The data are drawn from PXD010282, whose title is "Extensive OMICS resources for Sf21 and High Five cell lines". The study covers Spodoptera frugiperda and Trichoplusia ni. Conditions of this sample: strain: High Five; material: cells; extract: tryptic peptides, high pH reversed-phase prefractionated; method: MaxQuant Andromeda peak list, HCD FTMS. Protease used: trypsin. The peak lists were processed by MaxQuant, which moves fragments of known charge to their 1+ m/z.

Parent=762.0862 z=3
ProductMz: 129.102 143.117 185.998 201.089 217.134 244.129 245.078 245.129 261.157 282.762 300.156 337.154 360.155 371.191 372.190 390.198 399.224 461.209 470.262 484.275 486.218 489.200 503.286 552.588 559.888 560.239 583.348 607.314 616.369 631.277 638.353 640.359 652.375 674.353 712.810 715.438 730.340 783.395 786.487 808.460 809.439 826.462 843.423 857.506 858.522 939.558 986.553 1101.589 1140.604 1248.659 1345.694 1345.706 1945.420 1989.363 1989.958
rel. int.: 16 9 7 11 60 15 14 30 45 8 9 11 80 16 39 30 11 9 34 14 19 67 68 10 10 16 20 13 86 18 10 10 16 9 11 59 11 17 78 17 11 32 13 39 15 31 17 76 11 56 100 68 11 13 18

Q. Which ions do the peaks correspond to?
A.
261.157	y2 +NK
390.198	y3 +E
503.286	y4 +L
616.369	y5 +L
715.438	y6 +V
786.487	y7 +A
857.506	y8 +A
986.553	y9 +E
1101.589	y10 +D
1248.659	y11 +F
1345.694	y12 +P
399.224	b4
470.262	b5 +A
583.348	b6 +L
826.462	b9 +SVG
939.558	b10 +L
244.129	y2-17
372.190	y3-18
652.375	b7-18
808.460	b9-18
129.102	a2
201.089	EA internal
217.134	PF-28 internal
245.078	DE internal
245.129	PF internal
300.156	GIE internal
360.155	PFD internal
371.191	GIEA internal
489.200	PFDE internal
560.239	PFDEA internal
631.277	PFDEAA internal

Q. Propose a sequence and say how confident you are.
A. VGIEALSVGLPFDEAAVLLENK, probability 99%

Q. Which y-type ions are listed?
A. y2, y3, y4, y5, y6, y7, y8, y9, y10, y11 and y12.

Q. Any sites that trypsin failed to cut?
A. None.